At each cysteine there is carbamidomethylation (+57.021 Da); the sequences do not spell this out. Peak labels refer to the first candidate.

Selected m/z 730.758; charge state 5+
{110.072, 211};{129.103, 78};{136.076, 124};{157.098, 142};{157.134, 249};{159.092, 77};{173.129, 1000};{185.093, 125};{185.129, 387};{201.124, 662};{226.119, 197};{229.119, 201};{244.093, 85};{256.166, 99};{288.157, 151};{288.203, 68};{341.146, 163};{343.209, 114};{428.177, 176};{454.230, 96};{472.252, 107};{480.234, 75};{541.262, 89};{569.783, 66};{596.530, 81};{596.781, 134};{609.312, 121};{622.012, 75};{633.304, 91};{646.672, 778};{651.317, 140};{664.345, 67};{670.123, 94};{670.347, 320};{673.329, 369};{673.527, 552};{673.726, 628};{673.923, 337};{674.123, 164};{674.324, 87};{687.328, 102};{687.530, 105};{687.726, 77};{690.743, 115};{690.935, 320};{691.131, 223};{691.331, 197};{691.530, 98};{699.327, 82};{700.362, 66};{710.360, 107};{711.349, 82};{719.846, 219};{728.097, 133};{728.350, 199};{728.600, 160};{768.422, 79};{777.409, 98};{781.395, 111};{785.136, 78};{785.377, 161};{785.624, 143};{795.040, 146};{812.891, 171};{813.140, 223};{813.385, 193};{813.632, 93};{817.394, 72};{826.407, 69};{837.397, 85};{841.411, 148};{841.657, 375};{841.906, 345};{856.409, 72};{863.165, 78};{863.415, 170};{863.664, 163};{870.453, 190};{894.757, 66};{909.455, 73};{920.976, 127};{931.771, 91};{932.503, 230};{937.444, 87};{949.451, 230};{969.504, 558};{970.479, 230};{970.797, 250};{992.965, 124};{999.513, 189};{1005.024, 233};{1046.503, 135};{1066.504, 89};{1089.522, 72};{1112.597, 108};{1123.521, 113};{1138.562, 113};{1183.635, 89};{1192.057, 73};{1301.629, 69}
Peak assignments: 173.129 a2 | 201.124 b2 | 673.726 y29^5 iso2 | 673.527 y29^5 iso1 | 673.329 y29^5 | 673.923 y29^5 iso3 | 949.451 y16++ | 719.846 y12++ | 110.072 immonium H | 428.177 int. SPQD | 341.146 int. PQD | 288.157 b3 | 795.040 y20+++ | 651.317 y11++ | 1046.503 y27+++ | 136.076 immonium Y | 992.965 y17++ | 609.312 y5 | 343.209 y3 | 1123.521 y19++ | 1138.562 y10 | 781.395 y7 | 472.252 y4 | 710.360 y6 | 454.230 int. PQDI | 633.304 y16+++ | 1066.504 y18++ | 937.444 y24+++ | 480.234 y12+++ | 1192.057 y20++ | 909.455 y8 | 856.409 y22+++ | 1301.629 y11 | 569.783 y10++ | 894.757 y23+++
Likeliest peptide: TVSPQDIVQDAIHNFSPAYQHYTQQATHEAPR
Probability correct: 99%
Mods: none | Chemical formula: C160H237N47O52 | Explained intensity: 40% | Protein's organism: Homo sapiens | Measured neutral mass: 3648.754 Da | Residues the ladder does not order: T1-V2, P4-Q5, D6-V8, A11-I12, P17-Q20, T23-Q24, A30-R32

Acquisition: The biological source of the sample is Homo sapiens. The peptide ions were fragmented by HCD.